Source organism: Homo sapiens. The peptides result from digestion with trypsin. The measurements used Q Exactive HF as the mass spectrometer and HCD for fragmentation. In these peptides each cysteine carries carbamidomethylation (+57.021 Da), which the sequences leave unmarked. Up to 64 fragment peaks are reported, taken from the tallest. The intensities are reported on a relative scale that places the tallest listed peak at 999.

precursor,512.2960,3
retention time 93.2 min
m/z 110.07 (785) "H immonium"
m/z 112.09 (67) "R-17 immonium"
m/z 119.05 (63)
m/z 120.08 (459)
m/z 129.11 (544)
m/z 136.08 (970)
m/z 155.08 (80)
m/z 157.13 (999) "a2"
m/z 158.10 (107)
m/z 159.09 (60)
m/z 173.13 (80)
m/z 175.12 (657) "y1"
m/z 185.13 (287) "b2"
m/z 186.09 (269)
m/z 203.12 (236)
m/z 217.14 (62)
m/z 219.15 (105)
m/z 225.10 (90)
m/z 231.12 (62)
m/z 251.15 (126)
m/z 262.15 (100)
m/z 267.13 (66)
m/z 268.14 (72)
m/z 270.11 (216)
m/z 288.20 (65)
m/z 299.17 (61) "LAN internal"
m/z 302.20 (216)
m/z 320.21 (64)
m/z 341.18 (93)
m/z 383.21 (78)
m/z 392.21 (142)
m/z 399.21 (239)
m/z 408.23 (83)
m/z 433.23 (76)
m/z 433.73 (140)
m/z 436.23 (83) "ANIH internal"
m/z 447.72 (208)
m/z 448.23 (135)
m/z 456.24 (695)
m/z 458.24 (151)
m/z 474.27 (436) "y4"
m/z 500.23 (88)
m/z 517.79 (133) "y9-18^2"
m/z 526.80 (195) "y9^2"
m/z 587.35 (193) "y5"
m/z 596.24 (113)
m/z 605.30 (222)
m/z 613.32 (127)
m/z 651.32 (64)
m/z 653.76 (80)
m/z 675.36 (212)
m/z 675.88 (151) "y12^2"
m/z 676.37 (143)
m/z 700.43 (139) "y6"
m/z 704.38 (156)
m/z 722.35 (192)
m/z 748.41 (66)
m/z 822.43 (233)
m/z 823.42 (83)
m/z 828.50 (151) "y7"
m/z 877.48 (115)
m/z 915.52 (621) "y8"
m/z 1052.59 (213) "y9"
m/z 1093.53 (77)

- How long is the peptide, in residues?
  14 residues.

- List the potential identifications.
  ALANIHSQLLGLER (confidence 99%)

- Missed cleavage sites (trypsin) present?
  Missed cleavages: none.

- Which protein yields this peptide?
  Protein tweety homolog 1 (TTYH1, Q9H313), residues 321 to 334.

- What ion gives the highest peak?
  At m/z 157.13 the ion is a2, which denotes the first 2 residues (AL), charge 1+, minus CO.